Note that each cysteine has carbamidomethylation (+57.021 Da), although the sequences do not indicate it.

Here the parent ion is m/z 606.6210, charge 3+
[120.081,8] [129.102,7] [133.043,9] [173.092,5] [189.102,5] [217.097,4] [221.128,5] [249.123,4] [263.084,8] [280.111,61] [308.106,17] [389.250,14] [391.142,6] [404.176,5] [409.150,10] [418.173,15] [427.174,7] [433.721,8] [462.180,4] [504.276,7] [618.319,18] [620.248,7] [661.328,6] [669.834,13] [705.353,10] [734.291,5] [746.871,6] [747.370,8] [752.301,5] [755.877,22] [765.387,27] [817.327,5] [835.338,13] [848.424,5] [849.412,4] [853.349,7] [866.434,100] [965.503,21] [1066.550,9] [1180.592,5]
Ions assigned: 120.081: immonium F, 129.102: y1-H2O, 133.043: a1, 173.092: internal TA, 221.128: internal FT-CO, 249.123: internal FT, 280.111: a2, 308.106: b2, 389.250: y4, 391.142: b3-H2O, 409.150: b3, 433.721: y8 2+, 462.180: b4-H2O, 504.276: y5, 618.319: y6, 620.248: b6-H2O, 669.834: y13 2+, 705.353: y14 2+, 734.291: b7-H2O, 746.871: y15-H2O 2+, 747.370: y7-H2O, 752.301: b7, 755.877: y15 2+, 765.387: y7, 835.338: b8-H2O, 848.424: y8-H2O, 849.412: y8-NH3, 853.349: b8, 866.434: y8, 965.503: y9, 1066.550: y10, 1180.592: y11
Best candidate: CFTAGTNTVTFNDGGKK
Conf.: confident, 99%
Molecular formula: C77H120N22O27S
Backbone bonds with an ion: 11 of 16
Measured neutral mass: 1816.841 Da
Residues the ladder does not order: C1-F2, G5-T6, G14-K17

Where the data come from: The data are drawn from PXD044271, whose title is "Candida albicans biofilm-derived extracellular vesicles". Origin (species): Candida albicans. Sample conditions: strain: SC5314; material: biofilm-derived extracellular vesicles; medium: RPMI 1640 with HEPES; time: 48 h biofilm growth. The digesting enzyme was trypsin. Instrument of acquisition: Q Exactive HF.